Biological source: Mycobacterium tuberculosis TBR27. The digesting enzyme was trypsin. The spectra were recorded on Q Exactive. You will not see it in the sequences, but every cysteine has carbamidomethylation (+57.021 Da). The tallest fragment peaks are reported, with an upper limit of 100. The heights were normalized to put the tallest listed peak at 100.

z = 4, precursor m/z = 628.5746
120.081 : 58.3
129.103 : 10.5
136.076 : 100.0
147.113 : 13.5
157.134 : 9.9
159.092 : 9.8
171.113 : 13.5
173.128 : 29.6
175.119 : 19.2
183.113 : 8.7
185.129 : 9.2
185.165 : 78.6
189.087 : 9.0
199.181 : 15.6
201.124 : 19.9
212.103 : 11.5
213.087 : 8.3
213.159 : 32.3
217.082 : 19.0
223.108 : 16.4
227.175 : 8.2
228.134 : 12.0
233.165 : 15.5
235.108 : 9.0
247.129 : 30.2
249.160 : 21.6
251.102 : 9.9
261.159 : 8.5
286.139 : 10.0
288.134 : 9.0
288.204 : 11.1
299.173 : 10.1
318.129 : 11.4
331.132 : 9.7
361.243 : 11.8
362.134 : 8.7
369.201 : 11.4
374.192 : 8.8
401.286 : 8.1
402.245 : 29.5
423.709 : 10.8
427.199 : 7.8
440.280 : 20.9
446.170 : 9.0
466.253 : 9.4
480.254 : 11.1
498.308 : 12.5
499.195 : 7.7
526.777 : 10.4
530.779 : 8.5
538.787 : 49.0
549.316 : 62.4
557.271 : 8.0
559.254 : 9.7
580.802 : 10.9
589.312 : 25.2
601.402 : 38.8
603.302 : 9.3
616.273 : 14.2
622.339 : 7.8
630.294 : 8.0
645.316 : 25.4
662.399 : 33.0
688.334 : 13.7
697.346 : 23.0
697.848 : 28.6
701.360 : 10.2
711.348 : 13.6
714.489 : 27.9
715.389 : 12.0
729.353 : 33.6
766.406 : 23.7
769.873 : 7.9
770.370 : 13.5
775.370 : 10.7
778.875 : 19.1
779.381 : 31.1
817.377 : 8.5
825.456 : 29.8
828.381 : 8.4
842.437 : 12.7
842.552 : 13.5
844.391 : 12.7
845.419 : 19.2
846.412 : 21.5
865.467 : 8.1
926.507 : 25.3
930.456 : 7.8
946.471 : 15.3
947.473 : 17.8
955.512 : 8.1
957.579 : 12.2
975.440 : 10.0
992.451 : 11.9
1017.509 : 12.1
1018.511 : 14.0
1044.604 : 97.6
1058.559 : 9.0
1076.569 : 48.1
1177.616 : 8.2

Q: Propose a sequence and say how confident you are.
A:
1) LSGWDAVLLYSETPNVHMHTLK - 99%

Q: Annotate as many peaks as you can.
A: 147.113 = y1, 361.243 = y3, 498.308 = y4, 766.406 = y6, 865.467 = y7, 1076.569 = y9, 538.787 = y9++, 1177.616 = y10, 589.312 = y10++, 697.346 = y12++, 778.875 = y13++, 557.271 = y14+++, 201.124 = b2, 559.254 = b5, 630.294 = b6, 729.353 = b7, 842.437 = b8, 955.512 = b9, 129.103 = y1-H2O, 1058.559 = y9-H2O, 580.802 = y10-NH3++, 645.316 = y11-NH3++, 688.334 = y12-H2O++, 769.873 = y13-H2O++, 770.370 = y13-NH3++, 183.113 = b2-H2O, 711.348 = b7-H2O, 173.128 = a2, 701.360 = a7, 286.139 = internal DAV, 318.129 = internal SET, 446.170 = internal SGWD, 136.076 = immonium Y, 159.092 = immonium W, 697.848 = y12++ iso1, 779.381 = y13++ iso1

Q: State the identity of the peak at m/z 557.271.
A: mz=557.271; ion=y14+++; description=the last 14 residues (LYSETPNVHMHTLK), charge 3+

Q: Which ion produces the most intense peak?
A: The peak at m/z 136.076 is the ion immonium Y, which here means the immonium ion of tyrosine.

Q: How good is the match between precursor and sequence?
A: Calculated m/z 628.5730 implies an error of +2.6 ppm.

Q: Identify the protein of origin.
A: Putative diacyglycerol O-acyltransferase Rv0221 (Rv0221, P9WKB7), residues 4 to 25.